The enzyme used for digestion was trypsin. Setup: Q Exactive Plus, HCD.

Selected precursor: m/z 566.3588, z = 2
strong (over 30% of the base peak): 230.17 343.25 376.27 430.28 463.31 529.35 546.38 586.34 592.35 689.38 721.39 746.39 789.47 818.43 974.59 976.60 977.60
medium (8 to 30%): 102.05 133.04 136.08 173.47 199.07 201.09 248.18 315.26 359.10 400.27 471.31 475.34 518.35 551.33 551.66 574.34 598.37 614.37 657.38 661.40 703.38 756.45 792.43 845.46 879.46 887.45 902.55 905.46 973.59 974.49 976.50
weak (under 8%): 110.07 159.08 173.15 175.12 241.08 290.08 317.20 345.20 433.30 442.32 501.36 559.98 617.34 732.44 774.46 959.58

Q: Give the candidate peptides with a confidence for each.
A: [TMT6plex]-IGADAVK[TMT6plex], 0.99

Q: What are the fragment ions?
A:
- 376.27: y1
- 475.34: y2
- 546.38: y3
- 661.40: y4
- 732.44: y5
- 789.47: y6
- 343.25: b1
- 400.27: b2
- 471.31: b3
- 586.34: b4
- 657.38: b5
- 756.45: b6
- 529.35: y3-NH3
- 315.26: a1
- 230.17: cleaved tag

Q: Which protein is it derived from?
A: Deoxyhypusine synthase (CTHT_0015690, G0S220, Chaetomium thermophilum), residues 322 to 328.

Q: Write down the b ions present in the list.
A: b1, b2, b3, b4, b5 and b6.

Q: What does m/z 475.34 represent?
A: m/z 475.34 represents y2, namely the last 2 residues (VK), charge 1+.

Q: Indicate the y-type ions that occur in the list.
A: y1, y2, y3, y4, y5 and y6.